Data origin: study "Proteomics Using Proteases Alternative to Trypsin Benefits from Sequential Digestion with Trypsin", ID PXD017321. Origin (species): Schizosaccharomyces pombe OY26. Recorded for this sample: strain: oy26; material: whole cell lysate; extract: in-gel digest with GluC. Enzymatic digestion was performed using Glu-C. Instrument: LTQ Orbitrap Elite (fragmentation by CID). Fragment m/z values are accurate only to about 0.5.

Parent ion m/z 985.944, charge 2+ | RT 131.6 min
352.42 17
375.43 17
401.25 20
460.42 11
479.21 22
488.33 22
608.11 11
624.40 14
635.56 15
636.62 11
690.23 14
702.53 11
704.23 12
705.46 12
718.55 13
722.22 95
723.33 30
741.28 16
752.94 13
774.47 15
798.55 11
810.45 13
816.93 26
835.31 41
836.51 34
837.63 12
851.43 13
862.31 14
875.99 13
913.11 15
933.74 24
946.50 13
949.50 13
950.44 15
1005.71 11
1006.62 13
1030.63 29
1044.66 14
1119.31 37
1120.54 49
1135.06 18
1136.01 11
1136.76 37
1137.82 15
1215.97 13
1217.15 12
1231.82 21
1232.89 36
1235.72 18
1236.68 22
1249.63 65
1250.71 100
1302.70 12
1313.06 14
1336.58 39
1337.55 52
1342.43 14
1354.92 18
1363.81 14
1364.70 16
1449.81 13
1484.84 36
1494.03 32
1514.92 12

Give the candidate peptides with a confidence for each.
{"FINIFTDDGLLNENC(+57.02)GE": "secure, 99%"}

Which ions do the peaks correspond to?
375.43 → b3
460.42 → a4
479.21 → y4
488.33 → b4
608.11 → y5
635.56 → b5
704.23 → y6-H2O
718.55 → b6-H2O
722.22 → y6
723.33 → y6 isotope
835.31 → y7
851.43 → b7
949.50 → b8-NH3
1005.71 → y9 or b9-H2O
1006.62 → b9-NH3
1120.54 → y10
1136.76 → b10
1137.82 → b10 isotope
1231.82 → b11-H2O
1235.72 → y11
1249.63 → b11
1336.58 → y12
1363.81 → b12

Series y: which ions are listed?
y4, y5, y6, y7, y10, y11 and y12.

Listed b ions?
b3, b4, b5, b7, b10, b11 and b12.